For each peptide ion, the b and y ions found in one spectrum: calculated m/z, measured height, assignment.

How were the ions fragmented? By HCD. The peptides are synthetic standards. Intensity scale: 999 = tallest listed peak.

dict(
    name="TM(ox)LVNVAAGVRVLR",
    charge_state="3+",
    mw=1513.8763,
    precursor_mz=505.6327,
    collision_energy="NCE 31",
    mz=np.array([175.119, 249.090, 362.174, 385.753, 421.272, 470.806, 527.828, 577.362, 633.904, 707.422, 841.537]),
    int=np.array([50, 170, 70, 10, 60, 60, 380, 490, 999, 40, 10]),
    annotation=["y1", "b2", "b3", "y7^2", "y8^2", "y9^2", "y10^2", "y11^2", "y12^2", "y13^2", "y8"]
)

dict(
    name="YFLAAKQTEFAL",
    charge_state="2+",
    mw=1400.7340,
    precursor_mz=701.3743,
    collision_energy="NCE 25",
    mz=np.array([203.139, 311.139, 350.207, 424.223, 526.774, 600.308, 635.827, 836.451, 907.488, 978.525, 1052.541, 1091.609, 1199.609]),
    int=np.array([636, 999, 182, 272, 272, 454, 363, 272, 363, 454, 726, 454, 545]),
    annotation=["y2", "b2", "y3", "b3", "b9^2", "b10^2", "b11^2", "y7", "y8", "y9", "b9", "y10", "b10"]
)

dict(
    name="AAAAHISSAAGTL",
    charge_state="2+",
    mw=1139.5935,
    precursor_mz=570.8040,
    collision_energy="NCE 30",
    mz=np.array([132.102, 143.081, 214.119, 233.150, 285.156, 290.171, 505.257, 535.299, 709.363, 780.400, 851.437, 908.458, 927.489, 998.527, 1009.506]),
    int=np.array([709, 539, 450, 500, 220, 120, 200, 140, 210, 290, 430, 999, 140, 200, 300]),
    annotation=["y1", "b2", "b3", "y2", "b4", "y3", "b12^2", "b6", "b8", "b9", "b10", "b11", "y10", "y11", "b12"]
)